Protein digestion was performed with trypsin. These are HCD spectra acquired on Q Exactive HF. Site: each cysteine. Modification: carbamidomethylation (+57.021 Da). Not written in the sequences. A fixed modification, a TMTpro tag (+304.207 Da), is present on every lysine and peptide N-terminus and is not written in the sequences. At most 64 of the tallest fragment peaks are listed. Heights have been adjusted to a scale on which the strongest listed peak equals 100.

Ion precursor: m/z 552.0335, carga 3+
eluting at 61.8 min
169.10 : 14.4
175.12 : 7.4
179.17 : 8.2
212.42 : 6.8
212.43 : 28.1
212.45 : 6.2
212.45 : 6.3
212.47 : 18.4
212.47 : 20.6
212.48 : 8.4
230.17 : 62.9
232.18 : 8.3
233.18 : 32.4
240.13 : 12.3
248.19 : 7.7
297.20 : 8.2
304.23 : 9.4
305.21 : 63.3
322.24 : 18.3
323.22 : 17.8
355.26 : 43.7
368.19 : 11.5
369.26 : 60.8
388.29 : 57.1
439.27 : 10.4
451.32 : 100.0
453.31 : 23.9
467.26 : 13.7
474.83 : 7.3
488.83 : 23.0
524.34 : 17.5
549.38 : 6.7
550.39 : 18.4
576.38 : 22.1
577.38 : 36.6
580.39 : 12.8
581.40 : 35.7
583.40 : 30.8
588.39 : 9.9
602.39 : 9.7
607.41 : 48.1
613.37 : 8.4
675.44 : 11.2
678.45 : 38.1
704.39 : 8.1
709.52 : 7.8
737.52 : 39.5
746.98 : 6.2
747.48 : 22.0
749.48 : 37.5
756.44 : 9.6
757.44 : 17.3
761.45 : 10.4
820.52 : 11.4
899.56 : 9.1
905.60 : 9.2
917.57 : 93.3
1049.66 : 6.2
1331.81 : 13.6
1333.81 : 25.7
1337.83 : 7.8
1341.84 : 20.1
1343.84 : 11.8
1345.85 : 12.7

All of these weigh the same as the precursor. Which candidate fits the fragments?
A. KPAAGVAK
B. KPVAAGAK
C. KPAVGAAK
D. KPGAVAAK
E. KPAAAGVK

Chosen: E (KPAAAGVK). Matches among the b and y ions: 11 for A, 6 for B, 10 for C, 7 for D and 14 for E.

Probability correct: 99%
Explained peaks:
451.32 → y1
550.39 → y2
607.41 → y3
678.45 → y4
749.48 → y5
820.52 → y6
917.57 → y7
737.52 → b1
369.26 → b1++
905.60 → b3
453.31 → b3++
488.83 → b4++
524.34 → b5++
602.39 → b7++
709.52 → a1
240.13 → internal PAA
368.19 → internal PAAAG
467.26 → internal PAAAGV
305.21 → intact tag